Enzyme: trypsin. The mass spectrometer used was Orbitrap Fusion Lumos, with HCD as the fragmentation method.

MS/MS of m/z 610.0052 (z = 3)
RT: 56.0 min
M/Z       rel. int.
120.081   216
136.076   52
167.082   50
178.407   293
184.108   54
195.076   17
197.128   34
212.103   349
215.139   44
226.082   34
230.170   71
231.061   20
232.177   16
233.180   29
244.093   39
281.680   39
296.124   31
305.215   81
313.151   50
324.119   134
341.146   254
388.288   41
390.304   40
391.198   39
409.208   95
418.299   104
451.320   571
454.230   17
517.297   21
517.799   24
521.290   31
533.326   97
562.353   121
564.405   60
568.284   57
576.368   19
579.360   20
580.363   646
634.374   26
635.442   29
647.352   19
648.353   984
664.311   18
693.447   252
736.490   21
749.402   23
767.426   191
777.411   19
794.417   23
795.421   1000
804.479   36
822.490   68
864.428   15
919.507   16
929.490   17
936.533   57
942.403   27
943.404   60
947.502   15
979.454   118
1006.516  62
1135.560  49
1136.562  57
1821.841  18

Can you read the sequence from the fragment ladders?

The precursor appears at m/z 610.0052 with charge 3+; its neutral mass is 1826.994 Da.

y ions read from the C-terminal end; the starting point is water plus a proton (19.018):
y1 451.320: +432.302 = K(+304.21)
y2 580.363: +129.043 = E
y3 693.447: +113.084 = L/I
y4 822.490: +129.043 = E
y5 936.533: +114.043 = N
Remaining mass between the last y ion and MH+: 891.47 = an unresolved gap

The b series goes from the N-terminus, and its starting value is a proton (1.007):
b1 418.299: +417.292 = L/I with the terminal +304.21
b2 533.326: +115.027 = D
b3 648.353: +115.027 = D
b4 795.421: +147.068 = F
b6 1006.516: +211.095 = a gap, perhaps N + P
b7 1135.560: +129.044 = E
From the end of the b ladder to the whole peptide (MH+, less water): 674.43 = an unresolved gap

Between the cleavages of b 795.421 and y 936.533, by the precursor mass: 97.05 = P

It matches (tmtpro)-IDDFPNELEK(tmtpro), which is 1826.991 Da by calculation. The masses do not tell L from I, so that choice is not read from the ladders.

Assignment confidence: confident, 99%
Identified fragments: F immonium 120.081, int. PN-CO 184.108, int. PN 212.103, int. NE-H2O 226.082, int. DD 231.061, int. NE 244.093, y2-H2O^2 281.680, tag ion 305.215, int. PNE 341.146, a1 390.304, b1 418.299, y1 451.320, int. PNEL 454.230, y6^2 517.297, y6^2 13C 517.799, b2 533.326, y2-H2O 562.353, y2 580.363, b3 648.353, y3 693.447, a4 767.426, b4-H2O 777.411, b4 795.421, y4-H2O 804.479, y4 822.490, y5-NH3 919.507, y5 936.533, b6 1006.516, b7 1135.560, b7 13C 1136.562